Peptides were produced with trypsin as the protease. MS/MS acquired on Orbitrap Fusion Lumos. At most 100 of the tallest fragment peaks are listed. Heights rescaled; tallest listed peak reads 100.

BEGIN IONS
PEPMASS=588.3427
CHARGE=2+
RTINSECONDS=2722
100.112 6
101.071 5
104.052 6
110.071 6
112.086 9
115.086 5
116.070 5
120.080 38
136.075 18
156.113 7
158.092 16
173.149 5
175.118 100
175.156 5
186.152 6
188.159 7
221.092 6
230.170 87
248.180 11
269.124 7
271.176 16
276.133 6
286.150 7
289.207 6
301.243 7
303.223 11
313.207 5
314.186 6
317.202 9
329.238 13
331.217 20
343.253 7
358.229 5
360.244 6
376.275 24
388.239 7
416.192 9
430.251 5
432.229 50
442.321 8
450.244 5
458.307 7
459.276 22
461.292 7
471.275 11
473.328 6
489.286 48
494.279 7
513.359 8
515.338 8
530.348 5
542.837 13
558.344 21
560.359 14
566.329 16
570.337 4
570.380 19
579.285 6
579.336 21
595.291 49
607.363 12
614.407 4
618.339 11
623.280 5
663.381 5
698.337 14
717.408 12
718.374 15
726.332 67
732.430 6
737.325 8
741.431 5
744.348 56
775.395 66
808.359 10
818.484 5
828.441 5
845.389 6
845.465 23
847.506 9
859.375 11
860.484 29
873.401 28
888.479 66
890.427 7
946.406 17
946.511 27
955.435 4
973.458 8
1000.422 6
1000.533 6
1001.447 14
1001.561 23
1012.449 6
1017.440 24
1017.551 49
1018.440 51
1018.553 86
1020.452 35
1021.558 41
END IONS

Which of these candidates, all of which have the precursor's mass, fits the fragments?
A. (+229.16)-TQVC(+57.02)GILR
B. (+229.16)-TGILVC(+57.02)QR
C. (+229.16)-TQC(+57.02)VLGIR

Answer: A, (+229.16)-TQVC(+57.02)GILR. Compare the matched b and y ions: 12 for A, 6 for B and 9 for C.

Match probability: 99%
Annotation: immonium Q = 101.071, immonium R-NH3 = 112.086, y1-NH3 = 158.092, y1 = 175.118, whole tag = 230.170, y2-NH3 = 271.176, a1 = 303.223, b1 = 331.217, y4 = 458.307, b2 = 459.276, a3 = 530.348, b3 = 558.344, prec-H2O²⁺ = 579.336, y5 = 618.339, y6 = 717.408, b4 = 718.374, b5 = 775.395, y7-NH3 = 828.441, y7 = 845.465, a6 = 860.484, b6 = 888.479, b7 = 1001.561